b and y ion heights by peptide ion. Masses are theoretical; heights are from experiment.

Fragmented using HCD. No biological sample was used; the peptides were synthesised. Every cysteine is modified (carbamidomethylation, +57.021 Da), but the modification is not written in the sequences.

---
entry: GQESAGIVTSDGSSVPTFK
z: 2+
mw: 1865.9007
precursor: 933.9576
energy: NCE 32
mz_values: [147.1128,186.0873,294.1812,315.1299,395.2289,402.1619,473.1991,492.2816,530.2205,591.3501,643.3046,669.3510,678.3821,742.3730,765.4141,822.4356,843.4207,937.4625,1024.4945,1125.5422,1224.6107,1337.6947,1394.7162,1465.7533,1552.7853,1681.8279]
intensity_values: [22,183,95,80,37,33,26,1000,53,57,71,5,45,29,24,133,12,63,133,294,339,53,163,49,37,14]
ann: ["y1","b2","y2","b3","y3","b4","b5","y4","b6","y5","b7","y13^2+","y6","b8","y7","y8","b9","y9","y10","y11","y12","y13","y14","y15","y16","y17"]

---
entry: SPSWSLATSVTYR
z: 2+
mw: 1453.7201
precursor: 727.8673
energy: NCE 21
mz_values: [175.1190,185.0921,272.1241,338.1823,439.2299,458.2034,538.2984,545.2354,592.3090,625.3304,635.8250,658.3195,684.3513,726.3781,729.3566,797.4152,830.4043,910.4993,917.4363,997.5313,1016.5048,1117.5524,1183.6106,1270.6426]
intensity_values: [26,126,150,57,192,266,125,209,16,372,201,258,251,612,228,808,124,423,23,1000,24,28,177,131]
ann: ["y1","b2","b3","y2","y3","b4","y4","b5","y10^2+","y5","y11^2+","b6","y12^2+","y6","b7","y7","b8","y8","b9","y9","b10","b11","y10","y11"]

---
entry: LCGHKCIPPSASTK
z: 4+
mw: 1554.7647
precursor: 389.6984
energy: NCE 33
mz_values: [147.1128,248.1605,274.1220,322.8264,335.1925,378.6676,406.2296,435.2097,468.2024,483.7361,493.2617,590.3144,596.2973,756.3280,869.4120]
intensity_values: [1000,526,92,47,905,262,602,159,170,243,744,414,168,224,70]
ann: ["y1","y2","b2","b8^3+","y3","b6^2+","y4","b7^2+","b4","b8^2+","y5","y6","b5","b6","b7"]

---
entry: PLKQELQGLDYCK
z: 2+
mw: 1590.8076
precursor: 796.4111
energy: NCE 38
mz_values: [147.1128,211.1441,307.1435,339.2391,467.2976,470.2068,561.8113,585.2337,596.3402,698.3178,709.4243,755.3392,837.4828,883.3978,894.5043,996.4819,1007.5884,1122.6154,1125.5245,1253.5830,1381.6780]
intensity_values: [219,316,1000,152,261,654,70,379,131,105,85,524,46,113,25,234,20,52,186,149,93]
ann: ["y1","b2","y2","b3","b4","y3","b10^2+","y4","b5","y5","b6","y6","b7","y7","b8","y8","b9","b10","y9","y10","y11"]

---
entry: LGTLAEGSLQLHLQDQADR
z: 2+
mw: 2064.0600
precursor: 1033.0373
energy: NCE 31
mz_values: [175.1190,272.1605,489.2416,604.2686,732.3271,740.8788,805.4001,840.9186,845.4112,897.4607,947.9845,982.4701,1095.5542,1220.6633,1223.6127,1336.6968,1480.7502,1609.7928,1680.8300]
intensity_values: [410,325,536,303,373,238,232,255,638,84,74,1000,494,116,445,100,486,286,109]
ann: ["y1","b3","y4","y5","y6","y13^2+","y14^2+","y15^2+","y7","y16^2+","y17^2+","y8","y9","b12","y10","y11","y13","y14","y15"]

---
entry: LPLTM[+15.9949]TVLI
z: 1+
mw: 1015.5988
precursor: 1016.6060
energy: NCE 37
mz_values: [211.1441,245.1860,324.2282,425.2758,572.3112,673.3589,772.4274]
intensity_values: [1000,84,233,340,131,129,61]
ann: ["b2","y2","b3","b4","b5","b6","b7"]